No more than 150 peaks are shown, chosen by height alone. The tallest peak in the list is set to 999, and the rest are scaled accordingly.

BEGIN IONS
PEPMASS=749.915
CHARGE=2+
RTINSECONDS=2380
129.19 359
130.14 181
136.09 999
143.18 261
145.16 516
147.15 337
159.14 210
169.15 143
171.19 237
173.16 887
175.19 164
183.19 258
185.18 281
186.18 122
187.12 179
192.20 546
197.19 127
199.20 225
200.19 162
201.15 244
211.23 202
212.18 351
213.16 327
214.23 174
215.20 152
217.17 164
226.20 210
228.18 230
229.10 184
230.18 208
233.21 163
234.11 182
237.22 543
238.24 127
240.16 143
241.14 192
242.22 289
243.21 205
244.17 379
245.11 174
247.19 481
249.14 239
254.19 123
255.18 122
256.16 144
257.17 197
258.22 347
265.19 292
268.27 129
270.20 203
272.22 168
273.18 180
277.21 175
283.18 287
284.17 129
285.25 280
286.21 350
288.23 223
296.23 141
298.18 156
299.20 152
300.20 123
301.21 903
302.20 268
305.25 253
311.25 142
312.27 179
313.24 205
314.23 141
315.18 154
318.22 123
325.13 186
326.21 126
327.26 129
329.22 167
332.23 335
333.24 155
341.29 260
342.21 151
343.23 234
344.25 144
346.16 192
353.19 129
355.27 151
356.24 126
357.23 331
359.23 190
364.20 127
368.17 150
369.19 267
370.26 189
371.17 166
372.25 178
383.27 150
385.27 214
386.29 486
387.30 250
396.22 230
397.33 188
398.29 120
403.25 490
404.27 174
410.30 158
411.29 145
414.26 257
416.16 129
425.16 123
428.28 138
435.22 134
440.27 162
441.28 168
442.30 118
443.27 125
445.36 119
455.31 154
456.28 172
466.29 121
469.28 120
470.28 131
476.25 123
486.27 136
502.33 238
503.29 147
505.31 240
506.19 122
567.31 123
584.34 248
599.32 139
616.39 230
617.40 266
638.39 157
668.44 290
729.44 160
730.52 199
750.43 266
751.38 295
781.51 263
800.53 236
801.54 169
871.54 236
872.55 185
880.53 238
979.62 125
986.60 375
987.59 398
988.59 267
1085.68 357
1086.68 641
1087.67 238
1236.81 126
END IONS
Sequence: TAAGIVDAALNVAGQK
Confidence: 0.99
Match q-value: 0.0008
Protein match: protein disulfide-isomerase (412526, A0A7M7R900)
Organism: Apis mellifera
Order taken from the database: T1-A2, G14-Q15
Annotated peaks:
  129.19 y1-H2O
  145.16 a2
  147.15 y1
  173.16 b2
  226.20 b3-H2O
  244.17 b3
  257.17 y2-H2O
  258.22 y2-NH3
  273.18 a4
  283.18 b4-H2O
  301.21 b4
  315.18 y3-NH3
  332.23 y3
  385.27 y4-H2O
  386.29 a5 or y4-NH3
  396.22 b5-H2O
  403.25 y4
  404.27 y4 M+1
  414.26 b5
  502.33 y5
  599.32 y6-NH3
  616.39 y6
  729.44 y7
  800.53 y8
  871.54 y9
  986.60 y10
  1085.68 y11

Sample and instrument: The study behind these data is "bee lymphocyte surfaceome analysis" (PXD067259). Sample: Apis mellifera. Recorded for this sample: material: hemocytes; extract: cell-surface tryptic shaving peptides. Digestion of the proteins employed trypsin. Precursors were fragmented using HCD; instrument: Orbitrap Exploris 240. Low-resolution MS/MS; allow 0.5 m/z on fragment masses.